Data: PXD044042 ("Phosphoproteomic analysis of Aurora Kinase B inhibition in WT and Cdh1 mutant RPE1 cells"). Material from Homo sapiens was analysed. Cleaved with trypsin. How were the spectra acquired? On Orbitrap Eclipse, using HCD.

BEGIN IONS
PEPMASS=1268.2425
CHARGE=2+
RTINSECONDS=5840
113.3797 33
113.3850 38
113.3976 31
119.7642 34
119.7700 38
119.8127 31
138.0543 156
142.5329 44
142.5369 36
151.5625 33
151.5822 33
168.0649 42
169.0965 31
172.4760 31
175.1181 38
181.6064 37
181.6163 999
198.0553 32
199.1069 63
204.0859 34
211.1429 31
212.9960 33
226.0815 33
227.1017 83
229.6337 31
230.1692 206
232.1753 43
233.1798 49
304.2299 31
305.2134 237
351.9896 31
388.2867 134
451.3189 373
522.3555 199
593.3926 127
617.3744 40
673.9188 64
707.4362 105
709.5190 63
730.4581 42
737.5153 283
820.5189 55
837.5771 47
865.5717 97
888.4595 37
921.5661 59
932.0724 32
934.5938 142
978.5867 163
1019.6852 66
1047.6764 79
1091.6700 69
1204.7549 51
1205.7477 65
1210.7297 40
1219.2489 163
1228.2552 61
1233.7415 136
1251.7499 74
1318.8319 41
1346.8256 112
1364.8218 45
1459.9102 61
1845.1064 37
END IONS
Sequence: [TMTpro]-K[TMTpro]QS[Phospho]LGELIGTLNAAK[TMTpro]
Reliability: 99%
Precursor error: +2.0 ppm
Share of listed intensity explained: 49%
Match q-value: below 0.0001
Taxon: Homo sapiens
Order not fixed by the main ion series: S3-E6
Marked peaks: 305.2134 is tag ion, 451.3189 is y1, 522.3555 is y2, 593.3926 is y3, 673.9188 is b7-H3PO4++, 707.4362 is y4, 709.5190 is a1, 730.4581 is b8-H3PO4++, 737.5153 is b1, 820.5189 is y5, 837.5771 is a2, 865.5717 is b2, 921.5661 is y6, 934.5938 is b3-H3PO4, 978.5867 is y7, 1047.6764 is b4-H3PO4, 1091.6700 is y8, 1204.7549 is y9, 1205.7477 is y9 isotope, 1219.2489 is p-H3PO4++, 1233.7415 is b6-H3PO4, 1346.8256 is b7-H3PO4, 1459.9102 is b8-H3PO4, 1845.1064 is b12-H3PO4